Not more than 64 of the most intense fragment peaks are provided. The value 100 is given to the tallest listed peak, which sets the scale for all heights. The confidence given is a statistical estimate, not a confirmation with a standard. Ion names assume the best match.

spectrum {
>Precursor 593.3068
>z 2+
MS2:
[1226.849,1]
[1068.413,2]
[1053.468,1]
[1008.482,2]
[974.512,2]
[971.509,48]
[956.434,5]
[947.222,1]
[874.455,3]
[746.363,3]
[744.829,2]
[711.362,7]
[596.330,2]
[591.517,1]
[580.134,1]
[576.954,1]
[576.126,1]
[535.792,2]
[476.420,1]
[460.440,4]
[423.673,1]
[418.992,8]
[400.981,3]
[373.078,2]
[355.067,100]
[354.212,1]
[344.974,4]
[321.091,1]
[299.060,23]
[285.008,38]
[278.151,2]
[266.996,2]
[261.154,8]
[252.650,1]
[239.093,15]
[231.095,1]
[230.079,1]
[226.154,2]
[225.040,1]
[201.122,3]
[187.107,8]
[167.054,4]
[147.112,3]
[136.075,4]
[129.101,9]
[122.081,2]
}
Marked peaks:
mz,ion
971.509,y8
129.101,y1-H2O
187.107,a2
261.154,y2
711.362,internal PKQELD
746.363,y6
874.455,y7
147.112,y1
535.792,y9++
354.212,internal PKQ
Candidate: DVPKQELDNK
Match probability: 0.99
Formula: C50H84N14O19; Calculated mass: 1184.6037 Da; Precursor mass error: -3.9 ppm; Explained intensity: 27%; Bond coverage: 6 of 9; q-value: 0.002; Measured neutral mass: 1184.599 Da; Order taken from the database: Q5-D8

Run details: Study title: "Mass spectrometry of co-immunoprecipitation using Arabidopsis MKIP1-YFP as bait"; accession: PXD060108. Sampled organism(s): Arabidopsis thaliana. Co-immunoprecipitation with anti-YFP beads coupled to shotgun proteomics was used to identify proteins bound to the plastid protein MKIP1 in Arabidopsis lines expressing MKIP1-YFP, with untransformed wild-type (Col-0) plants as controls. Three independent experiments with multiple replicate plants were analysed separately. Digestion of the proteins employed trypsin. Instrument for these spectra: Q Exactive. Where isotope peaks gave a fragment's charge, it was converted to its singly charged m/z.